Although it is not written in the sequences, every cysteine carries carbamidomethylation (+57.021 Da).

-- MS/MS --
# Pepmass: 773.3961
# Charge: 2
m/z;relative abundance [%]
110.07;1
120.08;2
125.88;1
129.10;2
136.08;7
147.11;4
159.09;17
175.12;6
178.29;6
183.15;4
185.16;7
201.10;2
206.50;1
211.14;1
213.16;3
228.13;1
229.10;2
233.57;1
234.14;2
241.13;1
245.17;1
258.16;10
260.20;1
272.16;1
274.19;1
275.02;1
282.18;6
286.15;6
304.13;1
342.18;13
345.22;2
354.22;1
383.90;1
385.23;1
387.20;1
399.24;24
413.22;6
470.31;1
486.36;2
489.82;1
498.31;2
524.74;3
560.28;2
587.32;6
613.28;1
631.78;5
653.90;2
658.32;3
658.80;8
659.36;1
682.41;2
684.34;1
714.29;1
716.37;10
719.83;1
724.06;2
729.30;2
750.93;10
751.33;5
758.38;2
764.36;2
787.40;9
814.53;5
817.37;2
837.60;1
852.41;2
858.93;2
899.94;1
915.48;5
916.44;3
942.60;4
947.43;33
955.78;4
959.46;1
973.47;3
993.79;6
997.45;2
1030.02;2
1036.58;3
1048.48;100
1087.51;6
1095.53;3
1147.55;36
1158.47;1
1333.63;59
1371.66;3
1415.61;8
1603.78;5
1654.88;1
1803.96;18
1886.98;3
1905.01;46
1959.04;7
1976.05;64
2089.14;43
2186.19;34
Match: LVWVTCAENQAVR
ID confidence: confident
Modifications: only the fixed ones
Calculated monoisotopic mass: 1544.7769 Da
Precursor error: +0.5 ppm
Explained intensity: 47%
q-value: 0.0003
From protein: T-cell differentiation antigen CD6 (Cd6, Q61003)
Taxon: Mus musculus
Neutral mass: 1544.778 Da
Stretches of unproven order: L1-V2, N9-Q10
Identified fragments:
159.09,imm(W)
175.12,y1
185.16,a2
213.16,b2
258.16,int VW-CO
274.19,y2
286.15,int VW
345.22,y3
385.23,int VWV
387.20,int WVT
399.24,b3
470.31,a4
498.31,b4
524.74,y9++
587.32,y5
658.32,y11-H2O++
658.80,y11-NH3++
716.37,y6
787.40,y7
947.43,y8
959.46,b8
1048.48,y9
1147.55,y10
1333.63,y11
1371.66,b12

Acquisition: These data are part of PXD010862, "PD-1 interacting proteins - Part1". The sample originates from Mus musculus. Experimental condition: material: CD4+ effector T cells; extract: Strep-Tactin affinity purification of PD-1 complexes. The proteins were cleaved with trypsin. Mass spectrometer used: Orbitrap Fusion Lumos. Processing: isotope clusters collapsed and converted to charge 1; other peaks left as measured.